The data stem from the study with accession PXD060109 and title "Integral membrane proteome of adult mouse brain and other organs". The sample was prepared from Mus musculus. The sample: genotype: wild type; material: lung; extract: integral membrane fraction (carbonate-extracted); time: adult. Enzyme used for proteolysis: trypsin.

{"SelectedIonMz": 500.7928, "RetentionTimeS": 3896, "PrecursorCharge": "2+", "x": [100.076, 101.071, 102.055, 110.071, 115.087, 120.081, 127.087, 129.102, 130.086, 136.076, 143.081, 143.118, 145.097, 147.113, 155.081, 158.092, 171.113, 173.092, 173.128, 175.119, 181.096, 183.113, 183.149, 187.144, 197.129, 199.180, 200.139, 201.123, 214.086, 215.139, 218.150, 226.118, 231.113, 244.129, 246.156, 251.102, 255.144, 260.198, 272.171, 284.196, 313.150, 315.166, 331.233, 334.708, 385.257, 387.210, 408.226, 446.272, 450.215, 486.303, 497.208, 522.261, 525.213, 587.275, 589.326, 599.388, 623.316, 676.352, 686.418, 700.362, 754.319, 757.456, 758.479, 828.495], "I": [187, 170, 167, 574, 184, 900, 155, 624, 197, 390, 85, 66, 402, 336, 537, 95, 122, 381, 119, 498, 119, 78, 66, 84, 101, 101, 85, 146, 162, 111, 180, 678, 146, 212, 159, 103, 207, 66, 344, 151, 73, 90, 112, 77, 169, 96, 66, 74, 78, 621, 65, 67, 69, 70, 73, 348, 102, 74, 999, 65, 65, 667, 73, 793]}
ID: ATAASLTIPR - 99%
Mods: none | Formula: C43H77N13O14 | Precursor mass error: -0.2 ppm | Matched intensity: 55% | Bond coverage: 8 of 9 | Organism: Mus musculus | Stretches of unproven order: A1-T2
Marked peaks: int. AA-CO 115.087 | int. AA 143.081 | a2 145.097 | b2-H2O 155.081 | y1-NH3 158.092 | b2 173.092 | int. SL-CO 173.128 | y1 175.119 | int. SL-H2O 183.113 | int. LT-CO 187.144 | int. LT-H2O 197.129 | int. SL 201.123 | int. LT 215.139 | b3-H2O 226.118 | b3 244.129 | y2-NH3 255.144 | y2 272.171 | b4 315.166 | y6-H2O²⁺ 334.708 | y3 385.257 | y4 486.303 | y5 599.388 | y6 686.418 | y7 757.456 | y8 828.495